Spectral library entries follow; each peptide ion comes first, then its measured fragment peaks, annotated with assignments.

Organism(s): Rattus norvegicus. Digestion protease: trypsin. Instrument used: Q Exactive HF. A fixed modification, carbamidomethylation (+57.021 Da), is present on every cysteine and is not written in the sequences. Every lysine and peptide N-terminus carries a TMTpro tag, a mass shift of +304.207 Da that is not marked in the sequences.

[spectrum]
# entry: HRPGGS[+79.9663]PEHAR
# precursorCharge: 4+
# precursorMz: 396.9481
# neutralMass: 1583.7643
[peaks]
| 878.491 | 1000 | b(6)-H3PO4,
| 947.548 | 929 |,
| 110.071 | 845 | imm H,
| 383.215 | 605 | y(3),
| 175.119 | 484 | y(1),
| 1089.606 | 474 |,
| 246.156 | 434 | y(2),
| 192.111 | 355 | y(3)(2+),
| 1486.793 | 314 |,
| 512.257 | 257 | y(4),
| 494.246 | 215 | y(4)-H2O,
| 609.310 | 189 | y(5),
| 1107.617 | 188 |,
| 792.440 | 185 | b(5)-NH3,
| 850.496 | 166 |,
| 1104.588 | 155 | b(8)-H3PO4,
| 1076.590 | 154 |,
| 598.373 | 144 | b(2),
| 1182.586 | 144 |,
| 112.087 | 126 | imm R-NH3,
| 934.488 | 120 |,
| 896.501 | 117 |,
| 809.470 | 110 | b(5),
| 889.426 | 108 | y(9)-H3PO4,
| 1329.670 | 98 |,
| 207.643 | 94 |,
| 156.077 | 87 |,
| 581.347 | 87 | b(2)-NH3,
| 722.369 | 85 |,
| 792.373 | 83 | y(8)-H3PO4,
| 209.103 | 79 | int(HA),
| 158.092 | 78 | y(1)-NH3,
| 1045.528 | 76 | y(10)-H3PO4,
| 930.524 | 74 |,
| 284.170 | 74 |,
| 1504.804 | 74 |,
| 868.507 | 72 |,
| 734.895 | 71 |,
| 930.473 | 69 |,
| 1122.595 | 66 |,
| 350.182 | 62 |,
| 221.640 | 58 | b(1)(2+),
| 1584.773 | 57 | p,
| 792.484 | 56 |,
| 465.240 | 56 |,
| 305.214 | 55 | cleaved tag,
| 718.355 | 53 |,
| 229.129 | 53 | y(2)-NH3,
| 443.305 | 52 |,
| 442.273 | 52 | b(1),
| 316.187 | 50 |,
| 199.107 | 49 |,
| 249.098 | 49 |,
| 467.246 | 48 |,
| 120.069 | 48 |,
| 115.086 | 46 |,
| 391.243 | 46 |,
| 157.108 | 44 | y(1)-H2O,
| 774.415 | 42 |,
| 287.148 | 41 |,
| 948.464 | 39 |,
| 437.221 | 39 |,
| 278.680 | 39 |,
| 366.188 | 38 | y(3)-NH3
Assignment confidence: 0.99

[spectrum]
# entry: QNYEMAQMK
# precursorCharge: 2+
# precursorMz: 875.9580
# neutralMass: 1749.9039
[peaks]
| 1750.911 | 1000 | p,
| 1594.789 | 842 |,
| 1589.773 | 555 |,
| 839.422 | 324 | b(4),
| 1169.558 | 236 | b(7),
| 970.462 | 236 | b(5),
| 451.320 | 229 | y(1),
| 1041.493 | 200 | b(6),
| 582.361 | 187 | y(2),
| 781.456 | 184 | y(4),
| 433.273 | 183 | b(1),
| 1577.768 | 165 |,
| 912.497 | 159 | y(5),
| 1300.600 | 129 | b(8),
| 230.170 | 128 |,
| 1733.884 | 123 |,
| 710.377 | 122 | b(3),
| 710.420 | 122 | y(3),
| 547.316 | 120 | b(2),
| 1318.644 | 112 | y(8),
| 305.215 | 104 | cleaved tag,
| 1572.746 | 84 |,
| 1204.602 | 80 | y(7),
| 682.384 | 76 | a(3),
| 1521.749 | 68 |,
| 233.180 | 64 |,
| 1446.703 | 64 |,
| 1058.525 | 57 |,
| 811.426 | 46 | a(4),
| 405.278 | 45 | a(1),
| 1141.565 | 44 | a(7),
| 942.467 | 41 | a(5),
| 866.953 | 37 | p-H2O(2+),
| 1518.738 | 37 |,
| 693.393 | 37 | y(3)-NH3,
| 323.225 | 29 |,
| 388.288 | 28 |,
| 232.177 | 27 |,
| 1574.783 | 25 |,
| 519.321 | 25 | a(2),
| 1013.507 | 25 | a(6),
| 138.055 | 24 |,
| 1428.671 | 21 |,
| 179.170 | 20 |,
| 1014.438 | 18 |,
| 1285.566 | 17 |,
| 1357.600 | 17 |,
| 407.156 | 16 | int(NYE),
| 1023.524 | 15 | y(6)-H2O,
| 1256.605 | 15 |,
| 1152.534 | 15 | b(7)-NH3,
| 1560.752 | 15 |,
| 1503.727 | 15 |,
| 822.395 | 14 | b(4)-NH3,
| 1163.527 | 14 |,
| 1366.633 | 14 |,
| 173.150 | 13 |,
| 1272.600 | 13 | a(8),
| 953.435 | 13 | b(5)-NH3,
| 248.194 | 13 |,
| 1283.572 | 12 | b(8)-NH3,
| 1580.827 | 12 |,
| 1024.472 | 12 | b(6)-NH3,
| 723.854 | 12 |
Assignment confidence: 0.99

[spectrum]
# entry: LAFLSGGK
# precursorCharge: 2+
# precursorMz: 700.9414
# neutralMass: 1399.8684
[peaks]
| 1245.758 | 1000 |,
| 1400.877 | 971 | p,
| 1239.740 | 800 |,
| 652.395 | 338 | y(4),
| 636.405 | 322 | b(3),
| 835.590 | 317 |,
| 489.336 | 301 | b(2),
| 983.585 | 237 | y(7),
| 749.489 | 228 | b(4),
| 765.480 | 196 | y(5),
| 565.363 | 186 | y(3),
| 912.548 | 184 | y(6),
| 305.215 | 169 | cleaved tag,
| 230.170 | 153 |,
| 390.304 | 151 | a(1),
| 451.320 | 147 | y(1),
| 836.521 | 133 | b(5),
| 508.342 | 82 | y(2),
| 1171.714 | 78 |,
| 110.071 | 77 |,
| 1096.669 | 76 |,
| 608.410 | 72 | a(3),
| 233.180 | 59 |,
| 893.542 | 56 | b(6),
| 1227.739 | 54 |,
| 1222.725 | 53 |,
| 1168.707 | 52 |,
| 721.495 | 50 | a(4),
| 950.563 | 40 | b(7),
| 232.177 | 40 |,
| 572.373 | 40 |,
| 968.573 | 38 |,
| 120.081 | 37 | imm F,
| 795.387 | 34 |,
| 1014.589 | 34 |,
| 388.289 | 32 |,
| 323.225 | 31 |,
| 822.336 | 30 |,
| 823.448 | 28 |,
| 267.109 | 27 |,
| 1214.734 | 25 |,
| 239.114 | 24 |,
| 461.341 | 23 | a(2),
| 136.076 | 23 |,
| 1007.563 | 22 |,
| 757.429 | 22 |,
| 754.419 | 21 |,
| 826.463 | 20 |,
| 808.527 | 20 | a(5),
| 1323.744 | 18 |,
| 875.532 | 18 | b(6)-H2O,
| 501.337 | 18 |,
| 694.340 | 18 |,
| 1225.730 | 17 |,
| 175.119 | 17 |,
| 818.508 | 17 | b(5)-H2O,
| 304.231 | 17 |,
| 388.252 | 17 |,
| 1422.809 | 16 |,
| 564.403 | 15 |,
| 691.937 | 15 | p-H2O(2+),
| 822.450 | 14 |,
| 673.422 | 14 |,
| 169.097 | 14 |
Assignment confidence: 0.99